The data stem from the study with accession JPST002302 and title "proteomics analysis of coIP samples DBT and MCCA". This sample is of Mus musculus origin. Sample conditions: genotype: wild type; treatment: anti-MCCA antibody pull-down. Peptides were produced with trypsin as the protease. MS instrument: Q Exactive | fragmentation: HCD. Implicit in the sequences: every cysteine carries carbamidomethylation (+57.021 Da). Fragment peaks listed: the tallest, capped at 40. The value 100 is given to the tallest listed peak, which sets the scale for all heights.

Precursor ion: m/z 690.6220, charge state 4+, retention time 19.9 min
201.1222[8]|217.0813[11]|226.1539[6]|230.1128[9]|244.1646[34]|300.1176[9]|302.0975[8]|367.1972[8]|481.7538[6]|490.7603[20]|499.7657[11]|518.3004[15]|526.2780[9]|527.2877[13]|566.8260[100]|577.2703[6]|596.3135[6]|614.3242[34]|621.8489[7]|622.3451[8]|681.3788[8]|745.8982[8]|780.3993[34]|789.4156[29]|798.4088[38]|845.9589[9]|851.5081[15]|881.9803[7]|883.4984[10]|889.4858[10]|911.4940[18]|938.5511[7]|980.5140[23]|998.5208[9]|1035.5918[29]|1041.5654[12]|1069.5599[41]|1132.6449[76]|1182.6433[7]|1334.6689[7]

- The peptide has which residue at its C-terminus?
  Lysine, K.

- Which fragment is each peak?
  244.1646 is y2; 851.5081 is y8; 1035.5918 is y10; 518.3004 is y10²⁺; 1132.6449 is y11; 566.8260 is y11²⁺; 681.3788 is y13²⁺; 745.8982 is y14²⁺; 789.4156 is y15²⁺; 845.9589 is y16²⁺; 527.2877 is b4; 614.3242 is b5; 798.4088 is b7; 911.4940 is b8; 998.5208 is b9; 499.7657 is b9²⁺; 1069.5599 is b10; 1182.6433 is b11; 226.1539 is y2-H2O; 621.8489 is y12-H2O²⁺; 622.3451 is y12-NH3²⁺; 596.3135 is b5-H2O; 780.3993 is b7-H2O; 980.5140 is b9-H2O; 490.7603 is b9-H2O²⁺; 526.2780 is b10-H2O²⁺; 883.4984 is a8; 1041.5654 is a10; 201.1222 is internal-SL; 217.0813 is internal-ES; 230.1128 is internal-TQ

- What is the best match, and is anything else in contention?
  1) RLQESPSLSALSETQPPSPARPSVPK, firm, 99%

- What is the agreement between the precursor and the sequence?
  m/z calculated: 690.6226. Resulting error: -0.9 ppm.